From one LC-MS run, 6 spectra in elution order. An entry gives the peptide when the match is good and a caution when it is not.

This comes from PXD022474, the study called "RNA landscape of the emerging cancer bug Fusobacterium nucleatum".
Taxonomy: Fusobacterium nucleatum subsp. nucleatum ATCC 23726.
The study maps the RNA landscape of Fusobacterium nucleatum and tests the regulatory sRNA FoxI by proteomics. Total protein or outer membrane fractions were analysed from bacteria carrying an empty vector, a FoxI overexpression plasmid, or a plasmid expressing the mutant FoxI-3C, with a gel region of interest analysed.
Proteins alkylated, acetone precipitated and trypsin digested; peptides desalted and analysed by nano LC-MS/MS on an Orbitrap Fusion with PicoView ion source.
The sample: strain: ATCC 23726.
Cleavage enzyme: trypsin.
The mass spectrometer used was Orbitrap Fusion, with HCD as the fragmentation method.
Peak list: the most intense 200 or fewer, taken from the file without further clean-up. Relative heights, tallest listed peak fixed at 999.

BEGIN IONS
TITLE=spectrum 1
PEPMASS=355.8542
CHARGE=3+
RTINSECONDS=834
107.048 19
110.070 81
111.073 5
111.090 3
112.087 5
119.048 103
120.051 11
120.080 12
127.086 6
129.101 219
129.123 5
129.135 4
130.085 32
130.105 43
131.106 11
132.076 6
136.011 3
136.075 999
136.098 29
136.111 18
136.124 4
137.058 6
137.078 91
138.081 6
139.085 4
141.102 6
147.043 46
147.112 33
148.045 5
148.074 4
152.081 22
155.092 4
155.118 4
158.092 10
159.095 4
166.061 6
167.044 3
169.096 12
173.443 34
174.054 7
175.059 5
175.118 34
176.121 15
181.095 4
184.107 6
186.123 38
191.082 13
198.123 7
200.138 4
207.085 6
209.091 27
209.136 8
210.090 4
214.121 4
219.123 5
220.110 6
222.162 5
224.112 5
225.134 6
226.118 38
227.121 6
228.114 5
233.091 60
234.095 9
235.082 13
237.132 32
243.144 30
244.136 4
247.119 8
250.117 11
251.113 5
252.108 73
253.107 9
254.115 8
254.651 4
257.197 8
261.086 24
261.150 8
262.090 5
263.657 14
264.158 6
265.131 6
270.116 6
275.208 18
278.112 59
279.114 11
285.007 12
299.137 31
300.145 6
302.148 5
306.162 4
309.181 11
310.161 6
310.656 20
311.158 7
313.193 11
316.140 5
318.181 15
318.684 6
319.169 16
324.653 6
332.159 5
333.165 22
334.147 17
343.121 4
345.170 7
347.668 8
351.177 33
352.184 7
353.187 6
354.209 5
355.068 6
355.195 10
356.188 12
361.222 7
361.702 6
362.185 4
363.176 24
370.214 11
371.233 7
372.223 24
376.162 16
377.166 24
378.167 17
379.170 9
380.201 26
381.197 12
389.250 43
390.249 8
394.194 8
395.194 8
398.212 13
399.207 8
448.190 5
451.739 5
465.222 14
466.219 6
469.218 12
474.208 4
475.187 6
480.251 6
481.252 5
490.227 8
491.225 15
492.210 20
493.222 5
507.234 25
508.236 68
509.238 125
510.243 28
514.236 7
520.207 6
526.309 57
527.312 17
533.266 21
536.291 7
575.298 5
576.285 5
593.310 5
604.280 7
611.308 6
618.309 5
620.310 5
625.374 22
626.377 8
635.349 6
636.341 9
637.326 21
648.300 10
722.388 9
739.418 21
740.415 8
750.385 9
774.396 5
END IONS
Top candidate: YYNVHNKK
P(correct): 95%
Chemical formula: C49H72N14O13
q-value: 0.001
Observed mass: 1064.541 Da
Termini: one end was not made by the enzyme
Stretches of unproven order: none
Peak assignments:
m/z 136.075: imm(Y)
m/z 129.101: y1-H2O
m/z 110.070: imm(H)
m/z 252.108: int(HN)
m/z 278.112: int(YN)
m/z 526.309: y4
m/z 389.250: y3
m/z 351.177: int(NVH)
m/z 147.112: y1
m/z 237.132: int(VH)
m/z 130.085: y1-NH3
m/z 299.137: a2
m/z 243.144: int(NK)
m/z 380.201: int(HNK)
m/z 372.223: y3-NH3
m/z 625.374: y5
m/z 739.418: y6
m/z 275.208: y2
m/z 527.312: y4 iso1
m/z 465.222: int(NVHN)
m/z 263.657: y4++
m/z 250.117: int(YN-CO)
m/z 370.214: y6++
m/z 313.193: y5++
m/z 279.114: int(YN) iso1
m/z 722.388: y6-NH3
m/z 257.197: y2-H2O
m/z 626.377: y5 iso1
m/z 740.415: y6 iso1
m/z 514.236: int(YNVH)
m/z 264.158: y4++ iso1
m/z 361.702: y6-NH3++
m/z 451.739: y7++
m/z 111.073: imm(H) iso1
m/z 224.112: int(HN-CO)

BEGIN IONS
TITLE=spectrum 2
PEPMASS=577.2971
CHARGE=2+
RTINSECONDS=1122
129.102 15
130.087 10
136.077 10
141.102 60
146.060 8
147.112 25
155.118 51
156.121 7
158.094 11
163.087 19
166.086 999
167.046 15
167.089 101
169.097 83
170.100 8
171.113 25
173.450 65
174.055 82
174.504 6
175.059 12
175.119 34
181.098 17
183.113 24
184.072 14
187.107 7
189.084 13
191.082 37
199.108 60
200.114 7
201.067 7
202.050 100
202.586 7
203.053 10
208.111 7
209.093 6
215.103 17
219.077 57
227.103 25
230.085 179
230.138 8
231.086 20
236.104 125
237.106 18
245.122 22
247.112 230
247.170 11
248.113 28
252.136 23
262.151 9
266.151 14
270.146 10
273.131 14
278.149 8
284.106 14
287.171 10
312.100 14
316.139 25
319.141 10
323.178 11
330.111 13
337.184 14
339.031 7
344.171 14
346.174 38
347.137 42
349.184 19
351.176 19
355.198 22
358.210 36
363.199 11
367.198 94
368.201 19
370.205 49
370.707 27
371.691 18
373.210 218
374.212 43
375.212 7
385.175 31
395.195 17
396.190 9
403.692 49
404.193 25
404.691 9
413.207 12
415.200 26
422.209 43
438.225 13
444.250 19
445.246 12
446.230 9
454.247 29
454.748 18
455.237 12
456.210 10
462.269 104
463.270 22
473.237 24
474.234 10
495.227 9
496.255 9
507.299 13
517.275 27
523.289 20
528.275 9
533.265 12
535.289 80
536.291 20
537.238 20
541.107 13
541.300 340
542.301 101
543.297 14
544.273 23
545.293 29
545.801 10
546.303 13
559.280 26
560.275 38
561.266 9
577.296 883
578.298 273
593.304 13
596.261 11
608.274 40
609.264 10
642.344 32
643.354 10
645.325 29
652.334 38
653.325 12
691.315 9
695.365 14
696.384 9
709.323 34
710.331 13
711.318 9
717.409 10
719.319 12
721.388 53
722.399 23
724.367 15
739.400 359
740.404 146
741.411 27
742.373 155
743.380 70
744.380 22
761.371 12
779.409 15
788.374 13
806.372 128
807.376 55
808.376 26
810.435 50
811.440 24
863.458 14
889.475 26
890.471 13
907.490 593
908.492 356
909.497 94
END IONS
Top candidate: VM(ox)PAPTPAPEK
P(correct): 90%
Chemical formula: C51H84N12O16S
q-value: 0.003
Observed mass: 1152.580 Da
Termini: one end was not made by the enzyme
Stretches of unproven order: V1-M2, P9-E10
Peak assignments:
m/z 577.296: p++
m/z 907.490: y9
m/z 739.400: y7
m/z 908.492: y9 iso1
m/z 541.300: y5
m/z 247.112: b2
m/z 373.210: y3
m/z 740.404: y7 iso1
m/z 542.301: y5 iso1
m/z 367.198: int(PAPT)
m/z 909.497: y9 iso2
m/z 535.289: int(PAPTPA)
m/z 721.388: y7-H2O
m/z 810.435: y8
m/z 370.205: y7++
m/z 374.212: y3 iso1
m/z 642.344: y6
m/z 454.247: y9++
m/z 248.113: b2 iso1
m/z 370.707: y7++ iso1
m/z 741.411: y7 iso2
m/z 889.475: y9-H2O
m/z 415.200: b4
m/z 147.112: y1
m/z 811.440: y8 iso1
m/z 183.113: b2-CH4SO
m/z 252.136: int(APT-H2O)
m/z 355.198: y3-H2O
m/z 523.289: y5-H2O
m/z 536.291: int(PAPTPA) iso1
m/z 368.201: int(PAPT) iso1
m/z 444.250: y4
m/z 454.748: y9++ iso1
m/z 395.195: int(PAPE)
m/z 129.102: y1-H2O
m/z 344.171: b3
m/z 266.151: int(PAP)
m/z 890.471: y9-H2O iso1
m/z 445.246: y9-H2O++
m/z 270.146: int(APT)
m/z 130.087: y1-NH3
m/z 262.151: y5-H2O++
m/z 375.212: y3 iso2

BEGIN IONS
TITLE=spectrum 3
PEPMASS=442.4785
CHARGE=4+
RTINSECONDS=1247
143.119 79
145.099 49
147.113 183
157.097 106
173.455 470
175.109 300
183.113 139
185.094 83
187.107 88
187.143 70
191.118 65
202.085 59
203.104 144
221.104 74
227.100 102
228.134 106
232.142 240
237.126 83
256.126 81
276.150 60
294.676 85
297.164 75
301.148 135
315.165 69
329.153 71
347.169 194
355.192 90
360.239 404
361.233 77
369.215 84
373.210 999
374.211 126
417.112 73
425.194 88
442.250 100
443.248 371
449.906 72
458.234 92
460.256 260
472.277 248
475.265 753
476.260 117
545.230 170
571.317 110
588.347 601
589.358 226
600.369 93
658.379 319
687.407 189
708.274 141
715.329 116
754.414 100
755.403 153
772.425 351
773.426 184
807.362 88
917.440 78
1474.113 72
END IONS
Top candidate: TTAVKDGDEYVLN(deam)GRK
P(correct): 90%
Chemical formula: C75H123N21O28
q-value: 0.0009
Observed mass: 1765.885 Da
Stretches of unproven order: A3-V4, K5-Y10, G14-R15
Peak assignments:
m/z 373.210: b4
m/z 475.265: y4
m/z 588.347: y5
m/z 360.239: y3
m/z 175.109: a2
m/z 687.407: y6
m/z 147.113: y1
m/z 203.104: b2
m/z 374.211: b4 iso1
m/z 571.317: y5-NH3
m/z 458.234: y4-NH3
m/z 355.192: b4-H2O
m/z 294.676: y5++
m/z 185.094: b2-H2O
m/z 256.126: b3-H2O

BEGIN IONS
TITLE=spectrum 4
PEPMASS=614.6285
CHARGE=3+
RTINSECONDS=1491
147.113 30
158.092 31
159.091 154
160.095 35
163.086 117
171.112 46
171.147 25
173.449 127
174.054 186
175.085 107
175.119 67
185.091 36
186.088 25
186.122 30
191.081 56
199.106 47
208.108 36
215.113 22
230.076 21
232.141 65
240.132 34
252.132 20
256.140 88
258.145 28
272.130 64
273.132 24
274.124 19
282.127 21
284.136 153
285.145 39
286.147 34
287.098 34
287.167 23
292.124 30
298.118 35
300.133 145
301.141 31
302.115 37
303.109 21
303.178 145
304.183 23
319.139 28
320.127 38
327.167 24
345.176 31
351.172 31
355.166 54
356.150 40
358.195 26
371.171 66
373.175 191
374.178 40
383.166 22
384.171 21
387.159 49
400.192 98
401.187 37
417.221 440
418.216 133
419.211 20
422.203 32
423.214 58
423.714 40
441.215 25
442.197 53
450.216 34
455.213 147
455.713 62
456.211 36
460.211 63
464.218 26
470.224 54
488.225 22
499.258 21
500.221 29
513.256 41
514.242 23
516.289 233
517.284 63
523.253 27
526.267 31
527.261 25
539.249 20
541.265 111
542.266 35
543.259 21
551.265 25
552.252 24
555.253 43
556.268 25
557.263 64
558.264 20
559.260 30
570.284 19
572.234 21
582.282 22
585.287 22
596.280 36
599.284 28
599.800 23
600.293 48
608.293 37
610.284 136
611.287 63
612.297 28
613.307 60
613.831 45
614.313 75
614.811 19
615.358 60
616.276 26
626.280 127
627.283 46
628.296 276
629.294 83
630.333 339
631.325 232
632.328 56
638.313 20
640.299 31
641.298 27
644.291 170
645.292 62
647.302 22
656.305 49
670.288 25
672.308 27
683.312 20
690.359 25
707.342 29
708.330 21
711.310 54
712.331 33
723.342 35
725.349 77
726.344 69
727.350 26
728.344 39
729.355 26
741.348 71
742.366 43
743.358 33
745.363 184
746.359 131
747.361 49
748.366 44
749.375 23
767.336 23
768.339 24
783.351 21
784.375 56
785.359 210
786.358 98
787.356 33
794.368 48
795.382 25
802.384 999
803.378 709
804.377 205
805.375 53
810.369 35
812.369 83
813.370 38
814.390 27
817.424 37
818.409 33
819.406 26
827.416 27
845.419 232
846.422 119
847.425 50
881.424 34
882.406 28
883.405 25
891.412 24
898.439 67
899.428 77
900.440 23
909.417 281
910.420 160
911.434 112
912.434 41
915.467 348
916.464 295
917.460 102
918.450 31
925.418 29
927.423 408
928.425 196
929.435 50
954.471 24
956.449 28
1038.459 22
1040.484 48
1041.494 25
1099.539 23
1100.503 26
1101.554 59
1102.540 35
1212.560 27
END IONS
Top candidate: KEDPASPW(ox)LGDNVNAGR
P(correct): 55%
Close rivals: KEDPASP(ox)WLGDNVNAGR, probability 15%
Observed mass: 1840.864 Da
Peak assignments, taking the likeliest candidate:
m/z 802.384: y8
m/z 417.221: y4
m/z 927.423: b8
m/z 915.467: y9
m/z 630.333: y6
m/z 916.464: y9 iso1
m/z 909.417: b8-H2O
m/z 628.296: b6
m/z 516.289: y5
m/z 785.359: y8-NH3
m/z 928.425: b8 iso1
m/z 373.175: b3
m/z 745.363: y7
m/z 910.420: b8-H2O iso1
m/z 159.091: imm(W)
m/z 455.213: b8-H2O++
m/z 300.133: int(PW(ox))
m/z 303.178: y3
m/z 610.284: b6-H2O
m/z 541.265: b5
m/z 917.460: y9 iso2
m/z 400.192: y4-NH3
m/z 786.358: y8-NH3 iso1
m/z 629.294: b6 iso1
m/z 725.349: b7
m/z 899.428: a8
m/z 175.119: y1
m/z 898.439: y9-NH3
m/z 232.141: y2
m/z 611.287: b6-H2O iso1
m/z 455.713: b8-H2O++ iso1
m/z 784.375: y8-H2O
m/z 355.166: b3-H2O
m/z 470.224: b4
m/z 929.435: b8 iso2
m/z 171.112: int(LG)
m/z 555.253: int(PASPW(ox))
m/z 356.150: b3-NH3
m/z 374.178: b3 iso1
m/z 185.091: int(SP)
m/z 456.211: b8-H2O++ iso2
m/z 542.266: b5 iso1
m/z 160.095: imm(W) iso1
m/z 240.132: b2-H2O
m/z 287.098: int(GDN)
m/z 787.356: y8-NH3 iso2
m/z 345.176: a3
m/z 158.092: y1-NH3
m/z 707.342: b7-H2O
m/z 258.145: b2
m/z 599.284: y11-NH3++
m/z 1212.560: b11
m/z 523.253: b5-H2O
m/z 1100.503: y10-NH3
m/z 464.218: b8++
m/z 186.088: int(NA)
m/z 304.183: y3 iso1
m/z 1099.539: y10-H2O
m/z 215.113: y2-NH3
m/z 499.258: y5-NH3
m/z 230.076: int(DN)

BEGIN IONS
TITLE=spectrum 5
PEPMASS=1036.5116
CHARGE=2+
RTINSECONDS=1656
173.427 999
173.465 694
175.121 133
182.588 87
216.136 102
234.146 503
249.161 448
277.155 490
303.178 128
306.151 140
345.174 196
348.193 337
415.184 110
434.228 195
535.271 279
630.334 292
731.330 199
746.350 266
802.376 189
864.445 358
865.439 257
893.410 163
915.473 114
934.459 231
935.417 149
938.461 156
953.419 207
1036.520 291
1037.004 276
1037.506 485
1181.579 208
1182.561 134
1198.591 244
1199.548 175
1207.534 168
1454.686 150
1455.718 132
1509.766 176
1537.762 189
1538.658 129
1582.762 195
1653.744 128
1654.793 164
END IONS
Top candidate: LYAAAGAEYRN(deam)WAVTAESK
P(correct): 85%
Chemical formula: C93H138N24O30
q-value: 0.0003
Observed mass: 2071.009 Da
Stretches of unproven order: L1-Y2, G6-A7, E8-N11, W12-V14, A16-E17, S18-K19
Peak assignments:
m/z 234.146: y2
m/z 277.155: b2
m/z 249.161: a2
m/z 348.193: b3
m/z 1036.520: p++
m/z 535.271: y5
m/z 1181.579: b11
m/z 345.174: y3-H2O
m/z 1582.762: y14
m/z 434.228: y4
m/z 1537.762: b14
m/z 1509.766: a14
m/z 1454.686: y12
m/z 216.136: y2-H2O

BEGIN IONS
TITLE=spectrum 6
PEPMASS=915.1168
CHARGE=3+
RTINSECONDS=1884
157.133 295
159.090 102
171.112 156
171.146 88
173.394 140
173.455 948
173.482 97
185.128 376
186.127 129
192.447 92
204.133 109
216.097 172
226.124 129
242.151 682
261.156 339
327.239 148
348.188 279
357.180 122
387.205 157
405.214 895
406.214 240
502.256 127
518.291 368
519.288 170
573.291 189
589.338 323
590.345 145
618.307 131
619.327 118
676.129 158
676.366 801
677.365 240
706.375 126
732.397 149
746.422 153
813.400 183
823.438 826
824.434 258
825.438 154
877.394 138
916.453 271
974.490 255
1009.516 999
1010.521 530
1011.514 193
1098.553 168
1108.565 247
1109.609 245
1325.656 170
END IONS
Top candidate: LAGLDNFKN(deam)SNKDSEVWFSAIGSGGK with an M+1 precursor
P(correct): 35%
Close rivals: LAGLDN(deam)FKNSNKDSEVWFSAIGSGGK with an M+1 precursor, probability 30%; LAGLDNFKNSN(deam)KDSEVWFSAIGSGGK with an M+1 precursor, probability 20%
Observed mass: 2742.329 Da (M+1 peak)
Peak assignments, taking the likeliest candidate:
m/z 1009.516: y10
m/z 405.214: y5
m/z 823.438: y9
m/z 676.366: y8
m/z 242.151: b3
m/z 1010.521: y10 iso1
m/z 185.128: b2
m/z 518.291: y6
m/z 261.156: y3
m/z 589.338: y7
m/z 157.133: a2
m/z 348.188: y4
m/z 824.434: y9 iso1
m/z 974.490: b9
m/z 1108.565: y11
m/z 677.365: y8 iso1
m/z 406.214: y5 iso1
m/z 387.205: y5-H2O
m/z 171.112: int(GL)
m/z 825.438: y9 iso2
m/z 590.345: y7 iso1
m/z 357.180: int(AGLD)
m/z 619.327: y12++
m/z 204.133: y2
m/z 159.090: imm(W)